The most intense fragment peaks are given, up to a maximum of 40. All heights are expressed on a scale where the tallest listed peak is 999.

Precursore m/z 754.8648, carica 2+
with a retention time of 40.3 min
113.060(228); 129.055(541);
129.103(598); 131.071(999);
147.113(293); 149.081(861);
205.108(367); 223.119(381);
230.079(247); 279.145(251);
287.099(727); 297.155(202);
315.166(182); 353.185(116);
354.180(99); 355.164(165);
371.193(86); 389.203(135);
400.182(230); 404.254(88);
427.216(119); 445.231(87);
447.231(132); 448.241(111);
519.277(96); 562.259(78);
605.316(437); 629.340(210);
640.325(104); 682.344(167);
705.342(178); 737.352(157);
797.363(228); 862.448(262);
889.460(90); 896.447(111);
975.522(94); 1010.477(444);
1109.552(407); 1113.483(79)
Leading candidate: DNGLVNVDYDKEK 99%
PTMs: none; Molecular formula: C64H101N17O25; Calculated monoisotopic mass: 1507.7155 Da; Explained intensity: 36%; Bond coverage: 10 of 12; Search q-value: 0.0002; Taxon: Plasmodium falciparum
Ion assignments:
  129.103 y1-H2O
  147.113 y1
  230.079 b2
  287.099 b3
  400.182 b4
  404.254 y3
  519.277 y4
  640.325 y11^2
  682.344 y5
  797.363 y6
  896.447 y7
  1010.477 y8
  1109.552 y9

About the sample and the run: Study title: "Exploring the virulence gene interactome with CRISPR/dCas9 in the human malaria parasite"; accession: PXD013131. The specimen is from Plasmodium falciparum 3D7. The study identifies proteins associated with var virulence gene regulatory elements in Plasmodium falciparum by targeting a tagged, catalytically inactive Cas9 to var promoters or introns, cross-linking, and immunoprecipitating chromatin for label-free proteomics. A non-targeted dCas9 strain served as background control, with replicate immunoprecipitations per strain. Conditions of this sample: strain: 3D7. The protease used was trypsin. Peptides were fragmented with HCD and the spectra were recorded on Q Exactive HF-X.